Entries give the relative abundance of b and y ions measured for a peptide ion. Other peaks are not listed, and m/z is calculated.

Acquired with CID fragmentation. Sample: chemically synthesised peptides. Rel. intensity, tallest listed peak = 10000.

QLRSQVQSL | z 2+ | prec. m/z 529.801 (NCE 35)
(219.134, 5215) y2
(242.150, 376) b2
(243.145, 148) b4^2+
(307.174, 50) b5^2+
(347.193, 2749) y3
(356.709, 779) b6^2+
(398.251, 2354) b3
(420.738, 6289) b7^2+
(446.261, 3110) y4
(464.254, 10000) b8^2+
(485.283, 370) b4
(574.320, 99) y5
(613.342, 1731) b5
(661.352, 684) y6
(712.410, 6343) b6
(817.453, 1093) y7
(840.469, 7476) b7
(927.501, 213) b8
(930.537, 67) y8

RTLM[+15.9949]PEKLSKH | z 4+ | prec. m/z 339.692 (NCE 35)
(156.077, 714) y1
(162.101, 2) y4^3+
(186.106, 8) y3^2+
(186.124, 8) b3^2+
(204.799, 65) y5^3+
(242.648, 24) y4^2+
(247.813, 17) y6^3+
(258.156, 187) b2
(259.641, 3738) b4^2+
(280.164, 748) y7^3+
(284.172, 16) y2
(291.493, 6) b7^3+
(306.695, 92) y5^2+
(308.168, 96) b5^2+
(329.176, 778) y8^3+
(329.188, 778) b8^3+
(366.871, 67) y9^3+
(371.204, 4236) y3
(371.216, 4236) y6^2+
(371.240, 4236) b3
(400.553, 118) y10^3+
(400.897, 118) b10^3+
(419.743, 10000) y7^2+
(484.288, 59) y4
(493.260, 342) y8^2+
(493.279, 342) b8^2+
(518.276, 188) b4
(600.842, 15) b10^2+
(612.383, 71) y5
(615.328, 1) b5
(741.425, 3) y6
(744.371, 2) b6

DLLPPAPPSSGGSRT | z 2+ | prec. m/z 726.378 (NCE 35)
(229.118, 65) b2
(276.167, 6) y2
(326.156, 16) y7^2+
(342.202, 120) b3
(363.199, 11) y3
(420.220, 6) y4
(423.209, 19) y9^2+
(439.255, 37) b4
(458.728, 19) y10^2+
(477.242, 28) y5
(507.254, 13) y11^2+
(536.308, 12) b5
(555.781, 10000) y12^2+
(564.274, 16) y6
(607.345, 354) b6
(612.323, 350) y13^2+
(651.306, 15) y7
(666.849, 146) b14^2+
(704.398, 48) b7
(748.358, 16) y8
(845.411, 690) y9
(888.483, 9) b9
(916.448, 20) y10
(975.515, 21) b10
(1013.501, 110) y11
(1032.536, 5) b11
(1089.557, 4) b12
(1110.554, 710) y12
(1176.589, 10) b13
(1223.638, 9) y13

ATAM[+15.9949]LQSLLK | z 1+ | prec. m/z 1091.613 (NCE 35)
(373.281, 1541) y3
(391.165, 2360) b4
(460.313, 10000) y4
(504.249, 3147) b5
(588.372, 4507) y5
(632.307, 3057) b6
(701.456, 9839) y6
(719.339, 3718) b7
(832.423, 9224) b8
(848.491, 2507) y7
(919.528, 2286) y8
(945.507, 7300) b9
(1020.576, 384) y9

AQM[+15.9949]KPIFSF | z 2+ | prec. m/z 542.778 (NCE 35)
(166.086, 1649) y1
(200.103, 2581) b2
(238.120, 10) b4^2+
(253.118, 5483) y2
(343.189, 47) b6^2+
(347.138, 1343) b3
(369.713, 35) y6^2+
(400.187, 2319) y3
(416.723, 773) b7^2+
(443.231, 329) y7^2+
(460.239, 7271) b8^2+
(475.233, 710) b4
(507.260, 1521) y8^2+
(513.271, 74) y4
(572.286, 85) b5
(610.324, 2073) y5
(685.370, 4868) b6
(738.419, 3398) y6
(832.439, 9170) b7
(885.454, 10000) y7
(919.471, 2136) b8
(1013.512, 7) y8

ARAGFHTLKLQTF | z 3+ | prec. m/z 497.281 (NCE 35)
(150.095, 1) b3^2+
(166.086, 416) y1
(228.146, 49) b2
(252.140, 9) b5^2+
(267.134, 656) y2
(299.183, 59) b3
(318.689, 7) y5^2+
(320.669, 1270) b6^2+
(356.204, 73) b4
(371.193, 691) b7^2+
(375.231, 10) y6^2+
(395.193, 47) y3
(425.755, 105) y7^2+
(427.735, 255) b8^2+
(491.783, 10000) b9^2+
(503.272, 357) b5
(508.277, 25) y4
(548.325, 241) b10^2+
(596.330, 30) y10^2+
(612.354, 1471) b11^2+
(631.848, 137) y11^2+
(636.372, 416) y5
(640.331, 472) b6
(662.878, 1274) b12^2+
(709.899, 4) y12^2+
(741.379, 39) b7
(749.456, 551) y6
(850.503, 694) y7
(854.463, 138) b8
(982.558, 7) b9
(987.562, 3) y8
(1095.642, 3) b10

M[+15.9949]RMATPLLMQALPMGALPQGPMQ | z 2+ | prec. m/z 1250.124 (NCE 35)
(375.170, 92) y3
(432.191, 558) y4
(435.184, 87) b3
(506.221, 72) b4
(560.250, 40) y5
(607.269, 757) b5
(657.302, 6660) y6
(687.359, 40) b12^2+
(704.322, 10) b6
(770.387, 1135) y7
(817.406, 415) b7
(829.916, 17) b15^2+
(841.424, 114) y8
(865.435, 123) b16^2+
(898.445, 332) y9
(921.977, 68) b17^2+
(930.490, 1036) b8
(970.503, 58) b18^2+
(1029.486, 133) y10
(1034.532, 296) b19^2+
(1061.530, 1331) b9
(1111.569, 143) b21^2+
(1126.538, 10000) y11
(1177.090, 1738) b22^2+
(1189.589, 861) b10
(1239.622, 556) y12
(1260.626, 571) b11
(1310.660, 862) y13
(1373.710, 9985) b12
(1438.718, 600) y14
(1470.763, 111) b13
(1569.759, 663) y15
(1601.803, 789) b14
(1658.825, 185) b15
(1682.843, 243) y16
(1729.862, 1252) b16
(1795.927, 26) y17
(1842.946, 6465) b17
(1892.979, 889) y18
(1939.999, 41) b18
(1994.027, 79) y19

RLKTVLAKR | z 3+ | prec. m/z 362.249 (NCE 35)
(152.111, 34) y2^2+
(175.119, 1786) y1
(187.629, 206) y3^2+
(244.171, 1442) y4^2+
(250.171, 503) b4^2+
(270.192, 533) b2
(293.705, 1123) y5^2+
(299.705, 1163) b5^2+
(303.214, 1056) y2
(344.229, 2294) y6^2+
(356.247, 10000) b6^2+
(374.251, 4490) y3
(391.766, 200) b7^2+
(398.287, 4636) b3
(408.277, 253) y7^2+
(455.813, 1329) b8^2+
(464.819, 357) y8^2+
(487.335, 5015) y4
(499.335, 617) b4
(586.404, 757) y5
(598.404, 673) b5
(687.451, 214) y6
(711.488, 147) b6
(782.525, 234) b7
(815.546, 9) y7

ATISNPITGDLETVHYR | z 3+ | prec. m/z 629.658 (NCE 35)
(238.124, 20) y3^2+
(286.176, 130) b3
(338.182, 271) y2
(373.208, 342) b4
(402.704, 57) y6^2+
(459.246, 361) y7^2+
(475.241, 265) y3
(487.251, 497) b5
(516.759, 175) y8^2+
(545.270, 617) y9^2+
(574.310, 200) y4
(584.304, 104) b6
(595.794, 458) y10^2+
(652.336, 337) y11^2+
(675.357, 131) y5
(697.388, 1481) b7
(700.862, 10000) y12^2+
(757.884, 4133) y13^2+
(775.396, 46) b15^2+
(798.436, 80) b8
(801.400, 5566) y14^2+
(804.400, 173) y6
(855.457, 24) b9
(856.928, 86) b16^2+
(857.942, 9106) y15^2+
(908.465, 139) y16^2+
(917.484, 100) y7
(970.484, 52) b10
(1032.511, 9) y8
(1083.568, 38) b11
(1089.532, 77) y9
(1190.580, 57) y10
(1212.611, 9) b12
(1303.664, 11) y11